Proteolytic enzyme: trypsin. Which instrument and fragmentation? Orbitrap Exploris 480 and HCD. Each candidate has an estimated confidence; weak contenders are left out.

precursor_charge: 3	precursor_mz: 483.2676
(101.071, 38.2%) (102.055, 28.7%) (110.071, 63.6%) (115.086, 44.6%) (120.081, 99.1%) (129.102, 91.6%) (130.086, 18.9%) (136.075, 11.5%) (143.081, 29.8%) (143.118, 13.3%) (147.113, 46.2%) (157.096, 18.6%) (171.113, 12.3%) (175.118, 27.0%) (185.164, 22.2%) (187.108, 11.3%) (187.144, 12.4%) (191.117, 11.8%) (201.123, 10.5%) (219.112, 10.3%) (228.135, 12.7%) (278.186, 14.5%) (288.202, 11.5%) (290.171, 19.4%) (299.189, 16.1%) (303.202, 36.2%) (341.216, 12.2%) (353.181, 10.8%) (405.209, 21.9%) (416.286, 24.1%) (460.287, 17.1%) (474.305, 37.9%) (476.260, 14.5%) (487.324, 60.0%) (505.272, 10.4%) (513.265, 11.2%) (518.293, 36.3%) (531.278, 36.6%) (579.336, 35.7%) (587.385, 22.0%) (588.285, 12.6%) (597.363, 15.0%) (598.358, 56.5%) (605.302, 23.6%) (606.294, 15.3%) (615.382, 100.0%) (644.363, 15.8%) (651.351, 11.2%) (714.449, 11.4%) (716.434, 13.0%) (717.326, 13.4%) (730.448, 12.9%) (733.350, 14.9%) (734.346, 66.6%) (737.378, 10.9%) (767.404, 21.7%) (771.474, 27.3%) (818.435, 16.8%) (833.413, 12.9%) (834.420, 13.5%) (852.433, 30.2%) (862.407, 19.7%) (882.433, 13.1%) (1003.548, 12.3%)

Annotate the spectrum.
mz,ion
147.113,y1 +K
303.202,y3 +GV
416.286,y4 +L
487.324,y5 +A
615.382,y6 +Q
714.449,y7 +V
771.474,y8 +G
734.346,b7
833.413,b8 +V
651.351,b13²⁺
129.102,y1-H2O
130.086,y1-NH3
598.358,y6-NH3
717.326,b7-NH3
228.135,AGV internal
341.216,ALGV internal
101.071,immonium Q
120.081,immonium F
834.420,b8 13C

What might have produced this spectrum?
NDKFTAGVQALGVK
Match confidence: 99%

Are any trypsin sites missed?
1 missed, following K3.

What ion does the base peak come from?
Ion y6 is the peak at m/z 615.382: the last 6 residues (QALGVK), charge 1+.

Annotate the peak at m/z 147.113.
The peak at m/z 147.113 comes from y1, that is, the last residue (K), charge 1+.